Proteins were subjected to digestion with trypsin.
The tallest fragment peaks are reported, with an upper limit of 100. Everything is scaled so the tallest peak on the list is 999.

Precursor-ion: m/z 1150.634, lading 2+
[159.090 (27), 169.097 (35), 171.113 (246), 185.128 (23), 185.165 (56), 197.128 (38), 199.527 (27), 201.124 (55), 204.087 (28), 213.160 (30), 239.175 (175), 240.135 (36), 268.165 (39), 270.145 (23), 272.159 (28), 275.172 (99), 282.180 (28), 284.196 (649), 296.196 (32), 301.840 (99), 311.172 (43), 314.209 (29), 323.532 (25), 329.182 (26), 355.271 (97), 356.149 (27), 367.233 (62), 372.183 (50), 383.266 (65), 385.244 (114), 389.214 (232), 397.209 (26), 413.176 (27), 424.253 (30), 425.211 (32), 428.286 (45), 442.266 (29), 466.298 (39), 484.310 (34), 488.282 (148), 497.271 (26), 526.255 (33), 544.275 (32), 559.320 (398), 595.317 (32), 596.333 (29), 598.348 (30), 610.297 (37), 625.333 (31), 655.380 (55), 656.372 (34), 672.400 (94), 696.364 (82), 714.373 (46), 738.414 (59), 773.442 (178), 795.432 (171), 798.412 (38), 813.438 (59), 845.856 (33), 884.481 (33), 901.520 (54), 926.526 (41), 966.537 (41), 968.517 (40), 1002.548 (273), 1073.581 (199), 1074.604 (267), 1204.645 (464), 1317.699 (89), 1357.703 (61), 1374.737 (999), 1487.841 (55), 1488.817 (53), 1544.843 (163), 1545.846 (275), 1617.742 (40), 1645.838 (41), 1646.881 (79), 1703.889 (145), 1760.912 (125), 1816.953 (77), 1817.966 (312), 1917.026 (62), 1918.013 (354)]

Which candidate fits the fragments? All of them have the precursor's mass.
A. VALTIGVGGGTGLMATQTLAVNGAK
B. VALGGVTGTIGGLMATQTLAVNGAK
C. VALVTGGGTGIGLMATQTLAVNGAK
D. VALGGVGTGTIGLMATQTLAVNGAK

Option C, VALVTGGGTGIGLMATQTLAVNGAK. Count the b and y ions that match: 18 for A, 18 for B, 24 for C and 18 for D.

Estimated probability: 99%
Fragment assignments: {"171.11": "b2", "185.13": "int AL", "185.17": "int LV-CO", "201.12": "y2-NH3", "213.16": "int LV", "272.16": "int TGI", "275.17": "y3", "284.20": "b3", "296.20": "int LVT-H2O", "314.21": "int LVT", "329.18": "int GTGI", "355.27": "a4", "372.18": "y4-NH3", "383.27": "b4", "385.24": "int ALVT", "389.21": "y4", "466.30": "b5-H2O", "484.31": "b5", "488.28": "y5", "559.32": "y6", "598.35": "b7", "655.38": "b8", "672.40": "y7", "738.41": "b9-H2O", "773.44": "y8", "795.43": "b10-H2O", "813.44": "b10", "884.48": "y9-NH3", "901.52": "y9", "926.53": "b11", "1002.55": "y10", "1073.58": "y11", "1204.65": "y12", "1317.70": "y13", "1357.70": "y14-NH3", "1374.74": "y14", "1487.84": "y15", "1544.84": "y16", "1545.85": "y16 iso1", "1816.95": "y20", "1918.01": "y21"}